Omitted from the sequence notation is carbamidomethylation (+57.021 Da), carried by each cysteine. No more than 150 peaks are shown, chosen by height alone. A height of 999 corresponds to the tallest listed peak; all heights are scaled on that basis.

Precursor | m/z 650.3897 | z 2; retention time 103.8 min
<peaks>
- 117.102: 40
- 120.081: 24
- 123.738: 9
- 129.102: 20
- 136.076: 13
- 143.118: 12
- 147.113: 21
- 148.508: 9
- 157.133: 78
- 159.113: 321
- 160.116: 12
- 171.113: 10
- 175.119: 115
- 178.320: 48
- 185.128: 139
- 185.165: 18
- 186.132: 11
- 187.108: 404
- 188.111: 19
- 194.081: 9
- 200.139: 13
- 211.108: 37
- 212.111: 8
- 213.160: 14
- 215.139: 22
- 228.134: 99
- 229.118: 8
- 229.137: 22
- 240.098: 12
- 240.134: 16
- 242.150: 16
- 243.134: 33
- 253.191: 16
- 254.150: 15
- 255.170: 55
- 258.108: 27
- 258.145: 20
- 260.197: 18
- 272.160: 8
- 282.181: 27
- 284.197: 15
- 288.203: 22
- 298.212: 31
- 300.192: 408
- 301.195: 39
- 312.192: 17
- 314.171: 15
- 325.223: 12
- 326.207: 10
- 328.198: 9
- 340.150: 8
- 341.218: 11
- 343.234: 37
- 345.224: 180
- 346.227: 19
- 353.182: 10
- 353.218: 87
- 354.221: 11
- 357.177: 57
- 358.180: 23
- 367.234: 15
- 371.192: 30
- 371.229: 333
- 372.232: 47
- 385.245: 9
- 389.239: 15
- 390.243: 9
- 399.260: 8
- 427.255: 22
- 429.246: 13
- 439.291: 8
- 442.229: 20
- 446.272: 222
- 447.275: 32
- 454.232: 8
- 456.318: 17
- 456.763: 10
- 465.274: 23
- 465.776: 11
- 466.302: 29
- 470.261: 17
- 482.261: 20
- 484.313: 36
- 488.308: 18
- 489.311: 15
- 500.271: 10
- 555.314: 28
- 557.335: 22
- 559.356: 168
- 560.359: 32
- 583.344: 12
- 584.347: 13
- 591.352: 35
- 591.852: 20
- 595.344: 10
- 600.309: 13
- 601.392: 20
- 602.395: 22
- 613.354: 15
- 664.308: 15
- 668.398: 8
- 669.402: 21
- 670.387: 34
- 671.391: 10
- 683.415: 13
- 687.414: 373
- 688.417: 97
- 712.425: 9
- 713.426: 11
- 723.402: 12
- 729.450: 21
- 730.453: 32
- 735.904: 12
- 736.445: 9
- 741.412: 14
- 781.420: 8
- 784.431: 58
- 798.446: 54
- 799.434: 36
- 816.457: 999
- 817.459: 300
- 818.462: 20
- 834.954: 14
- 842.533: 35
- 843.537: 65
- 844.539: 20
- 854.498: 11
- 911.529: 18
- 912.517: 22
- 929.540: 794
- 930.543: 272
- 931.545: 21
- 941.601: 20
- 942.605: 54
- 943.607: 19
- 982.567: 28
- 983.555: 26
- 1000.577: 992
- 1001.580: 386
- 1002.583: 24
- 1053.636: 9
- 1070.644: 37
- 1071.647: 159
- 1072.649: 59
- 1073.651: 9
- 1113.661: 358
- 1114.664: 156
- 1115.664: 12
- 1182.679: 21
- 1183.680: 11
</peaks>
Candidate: SVIAIEQLTGIR (high, 90%)
Theoretical neutral mass: 1298.7558 Da | Precursor mass error: +7.0 ppm | Explained intensity: 83% | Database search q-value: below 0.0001 | Order not fixed by the main ion series: S1-V2
Annotated peaks:
143.118 internal-GI-28
157.133 internal-IA-28
159.113 a2
160.116 a2 isotope
171.113 internal-GI
175.119 y1
185.128 internal-IA
185.165 internal-VI-28
186.132 internal-IA isotope
187.108 b2
188.111 b2 isotope
213.160 internal-VI
215.139 internal-LT
240.098 internal-EQ-18
242.150 internal-QL
243.134 internal-IE
254.150 internal-LTG-18
258.108 internal-EQ
272.160 internal-LTG
282.181 b3-18
284.197 internal-VIA
288.203 y2
298.212 internal-IAI
300.192 b3
301.195 b3 isotope
314.171 internal-AIE
328.198 y3-17
343.234 a4
345.224 y3
346.227 y3 isotope
353.182 internal-IEQ-18
353.218 b4-18
354.221 b4-18 isotope
371.192 internal-IEQ
371.229 b4
372.232 b4 isotope
385.245 internal-LTGI
427.255 internal-IAIE
429.246 y4-17
442.229 internal-AIEQ
446.272 y4
447.275 y4 isotope
456.318 a5
456.763 y8-17^2
465.274 y8^2
465.776 y8^2 isotope
466.302 b5-18
484.313 b5
557.335 y10^2
559.356 y5
560.359 y5 isotope
595.344 b6-18
613.354 b6
669.402 y6-18
670.387 y6-17
671.391 y6-17 isotope
687.414 y6
688.417 y6 isotope
723.402 b7-18
741.412 b7
798.446 y7-18
799.434 y7-17
816.457 y7
817.459 y7 isotope
818.462 y7 2nd isotope
854.498 b8
911.529 y8-18
912.517 y8-17
929.540 y8
930.543 y8 isotope
931.545 y8 2nd isotope
982.567 y9-18
983.555 y9-17
1000.577 y9
1001.580 y9 isotope
1002.583 y9 2nd isotope
1113.661 y10
1114.664 y10 isotope
1115.664 y10 2nd isotope
Likely co-fragmented peptide: VQEVLQLVELK, charge 2, m/z 649.39; its peaks: y1 147.113, b2 228.134, y2 260.197, b3 357.177, y3 389.239, y4 488.308, y5 601.392, y6 729.450, y7 842.533, y8 941.601, y9 1070.644

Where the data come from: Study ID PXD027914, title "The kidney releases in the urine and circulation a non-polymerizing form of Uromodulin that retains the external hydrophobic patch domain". The protein sample was treated with trypsin for digestion. Fragmented using HCD.